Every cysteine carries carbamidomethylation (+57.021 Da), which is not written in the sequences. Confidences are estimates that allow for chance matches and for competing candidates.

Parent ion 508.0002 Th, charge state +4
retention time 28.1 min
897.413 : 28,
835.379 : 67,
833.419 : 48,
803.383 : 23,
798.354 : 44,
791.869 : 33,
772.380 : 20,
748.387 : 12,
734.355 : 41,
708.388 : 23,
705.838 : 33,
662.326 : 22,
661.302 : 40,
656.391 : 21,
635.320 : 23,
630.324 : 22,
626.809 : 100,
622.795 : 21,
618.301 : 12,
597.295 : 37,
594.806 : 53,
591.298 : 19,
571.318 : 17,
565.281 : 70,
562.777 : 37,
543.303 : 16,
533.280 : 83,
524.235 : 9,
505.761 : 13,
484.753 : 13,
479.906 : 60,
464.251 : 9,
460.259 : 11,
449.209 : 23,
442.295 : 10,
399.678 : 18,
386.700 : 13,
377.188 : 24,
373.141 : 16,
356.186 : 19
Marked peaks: y6++ (399.68), y7++ (449.21), y8++ (505.76), y4 (524.24), y9++ (562.78), y11-CH4SO++ (594.81), y5-CH4SO (597.30), y11-NH3++ (618.30), y11++ (626.81), y12-CH4SO++ (630.32), y5 (661.30), y12++ (662.33), y13++ (705.84), y6-CH4SO (734.36), y15++ (791.87), y6 (798.35), y16-CH4SO++ (803.38), y7-CH4SO (833.42), y16++ (835.38), y7 (897.41)
Leading candidate: VFLSGDSAGANIVHHMAM[Oxidation]R (70%); VFLSGDSAGANIVHHM[Oxidation]AMR (30%)
Neutral mass: 2027.972 Da

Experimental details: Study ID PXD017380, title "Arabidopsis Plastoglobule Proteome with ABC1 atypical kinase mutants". The sample comes from Arabidopsis thaliana. Sample conditions: strain: Col-0; time: 2.5 weeks growth; medium: soil, 16 hour photoperiod. The enzyme used for digestion was trypsin. What were the spectra measured on? Q Exactive.